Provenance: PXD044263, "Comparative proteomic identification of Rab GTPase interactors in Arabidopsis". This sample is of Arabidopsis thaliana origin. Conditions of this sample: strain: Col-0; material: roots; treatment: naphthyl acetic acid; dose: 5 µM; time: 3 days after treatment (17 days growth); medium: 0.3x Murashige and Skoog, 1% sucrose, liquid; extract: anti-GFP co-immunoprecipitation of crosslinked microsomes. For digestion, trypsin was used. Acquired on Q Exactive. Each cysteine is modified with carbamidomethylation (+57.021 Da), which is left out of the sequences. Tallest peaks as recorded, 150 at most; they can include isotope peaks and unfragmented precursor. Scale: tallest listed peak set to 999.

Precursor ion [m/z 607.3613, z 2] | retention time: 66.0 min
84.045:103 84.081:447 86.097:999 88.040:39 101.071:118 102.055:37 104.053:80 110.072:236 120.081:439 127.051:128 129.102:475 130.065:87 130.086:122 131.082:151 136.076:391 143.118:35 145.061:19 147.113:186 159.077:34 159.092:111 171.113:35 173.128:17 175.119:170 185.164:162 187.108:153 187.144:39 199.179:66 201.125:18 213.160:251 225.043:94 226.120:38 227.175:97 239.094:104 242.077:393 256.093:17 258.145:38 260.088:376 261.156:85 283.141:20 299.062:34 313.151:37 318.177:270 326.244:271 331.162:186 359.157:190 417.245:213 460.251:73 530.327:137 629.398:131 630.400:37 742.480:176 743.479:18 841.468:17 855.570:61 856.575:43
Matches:
#1 GSDVIIVLVGNK, probability 99%
Precursor error: +0.2 ppm | Bonds covered: 10 of 11 | From protein: Ras-related protein RABH1e (RABH1E, Q9LFT9) | Location: 112-123 | Protein's organism: Arabidopsis thaliana
Peak labels: immonium K-NH3 = 84.081, immonium L/I = 86.097, immonium D = 88.040, b2-H2O = 127.051, y1-H2O = 129.102, y1-NH3 = 130.086, b2 = 145.061, y1 = 147.113, int VI-CO = 185.164, int II-CO = 199.179, int VI = 213.160, int II = 227.175, b3-H2O = 242.077, b3 = 260.088, y2 = 261.156, y3 = 318.177, int VII = 326.244, a4 = 331.162, b4 = 359.157, y4 = 417.245, y5 = 530.327, y6 = 629.398, y6 13C = 630.400, y7 = 742.480, y7 13C = 743.479, y8 = 855.570, y8 13C = 856.575